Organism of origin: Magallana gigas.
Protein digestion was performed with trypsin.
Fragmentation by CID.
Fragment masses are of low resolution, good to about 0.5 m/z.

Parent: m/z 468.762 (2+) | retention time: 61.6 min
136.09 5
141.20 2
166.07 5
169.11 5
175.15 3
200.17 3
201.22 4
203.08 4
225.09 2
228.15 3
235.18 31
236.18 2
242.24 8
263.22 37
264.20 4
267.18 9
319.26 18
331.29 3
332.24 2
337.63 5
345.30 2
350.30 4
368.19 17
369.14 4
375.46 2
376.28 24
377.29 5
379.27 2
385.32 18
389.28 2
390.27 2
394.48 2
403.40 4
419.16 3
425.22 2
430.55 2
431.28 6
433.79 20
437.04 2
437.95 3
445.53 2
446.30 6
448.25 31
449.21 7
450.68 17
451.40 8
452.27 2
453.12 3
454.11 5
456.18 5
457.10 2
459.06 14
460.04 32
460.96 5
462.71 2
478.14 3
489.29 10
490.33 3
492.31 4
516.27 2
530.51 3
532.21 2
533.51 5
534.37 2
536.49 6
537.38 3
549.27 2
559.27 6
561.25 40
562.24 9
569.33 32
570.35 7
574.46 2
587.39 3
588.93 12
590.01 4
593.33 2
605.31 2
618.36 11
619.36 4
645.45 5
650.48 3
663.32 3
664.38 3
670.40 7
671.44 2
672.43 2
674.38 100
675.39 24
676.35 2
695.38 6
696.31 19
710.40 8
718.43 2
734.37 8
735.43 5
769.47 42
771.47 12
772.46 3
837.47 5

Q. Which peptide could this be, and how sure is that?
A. VYLLEGSR
P(correct): 0.99

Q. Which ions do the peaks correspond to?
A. y1 = 175.15; y3 = 319.26; y4 = 448.25; y5 = 561.25; y6 = 674.38; y7 = 837.47; b2 = 263.22; b3 = 376.28; b4 = 489.29; b5 = 618.36; b6 = 675.39; a2 = 235.18; parent-18^2 = 460.04; immonium Y = 136.09; b3 13C = 377.29; y4 13C = 449.21; b4 13C = 490.33; y5 13C = 562.24; b5 13C = 619.36; b6 13C = 676.35

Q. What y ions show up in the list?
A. y1, y3, y4, y5, y6 and y7.

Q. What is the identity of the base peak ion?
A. m/z 674.38: y6, the last 6 residues (LLEGSR), charge 1+.